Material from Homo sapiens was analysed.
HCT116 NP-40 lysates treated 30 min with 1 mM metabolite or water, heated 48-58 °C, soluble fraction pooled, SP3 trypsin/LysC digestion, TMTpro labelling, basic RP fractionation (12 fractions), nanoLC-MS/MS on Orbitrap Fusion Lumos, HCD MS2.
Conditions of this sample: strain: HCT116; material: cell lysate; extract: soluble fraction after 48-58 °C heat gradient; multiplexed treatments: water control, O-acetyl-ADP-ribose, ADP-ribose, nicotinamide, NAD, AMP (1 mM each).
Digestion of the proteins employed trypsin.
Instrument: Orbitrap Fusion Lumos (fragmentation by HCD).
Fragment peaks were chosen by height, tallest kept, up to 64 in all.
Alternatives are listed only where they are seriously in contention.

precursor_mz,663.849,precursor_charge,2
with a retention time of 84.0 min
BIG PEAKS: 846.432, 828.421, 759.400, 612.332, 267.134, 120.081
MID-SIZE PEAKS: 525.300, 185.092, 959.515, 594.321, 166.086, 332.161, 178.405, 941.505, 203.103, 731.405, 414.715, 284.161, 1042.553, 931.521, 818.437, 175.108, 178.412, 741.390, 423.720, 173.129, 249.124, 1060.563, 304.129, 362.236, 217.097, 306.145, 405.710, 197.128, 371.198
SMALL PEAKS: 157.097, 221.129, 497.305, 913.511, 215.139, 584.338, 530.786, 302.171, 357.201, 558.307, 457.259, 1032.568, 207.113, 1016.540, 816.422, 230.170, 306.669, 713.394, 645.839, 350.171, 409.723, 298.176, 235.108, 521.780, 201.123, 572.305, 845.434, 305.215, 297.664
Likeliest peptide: [TMTpro]-GYSFSLTTF (prob. 99%)
Modified residues: a TMTpro tag on the N-terminus
Chemical formula: C57[13C]7H92N10[15N]2O18
Theoretical neutral mass: 1325.6828 Da
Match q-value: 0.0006
Species: Homo sapiens
Observed mass: 1325.683 Da
Residues the ladder does not order: none
Annotation:
m/z 166.09: y1
m/z 267.13: y2
m/z 362.24: b1
m/z 525.30: b2
m/z 612.33: b3
m/z 759.40: b4
m/z 846.43: b5
m/z 959.52: b6
m/z 1060.56: b7
m/z 249.12: y2-H2O
m/z 350.17: y3-H2O
m/z 594.32: b3-H2O
m/z 741.39: b4-H2O
m/z 828.42: b5-H2O
m/z 941.51: b6-H2O
m/z 1042.55: b7-H2O
m/z 497.31: a2
m/z 584.34: a3
m/z 731.41: a4
m/z 818.44: a5
m/z 931.52: a6
m/z 1032.57: a7
m/z 173.13: SL-CO internal
m/z 175.11: TT-CO internal
m/z 185.09: TT-H2O internal
m/z 197.13: LT-H2O internal
m/z 201.12: SL internal
m/z 203.10: TT internal
m/z 207.11: SF-CO internal
m/z 215.14: LT internal
m/z 217.10: SF-H2O internal
m/z 235.11: SF internal
m/z 284.16: SLT-H2O internal
m/z 302.17: SLT internal
m/z 120.08: immonium F
m/z 305.22: cleaved tag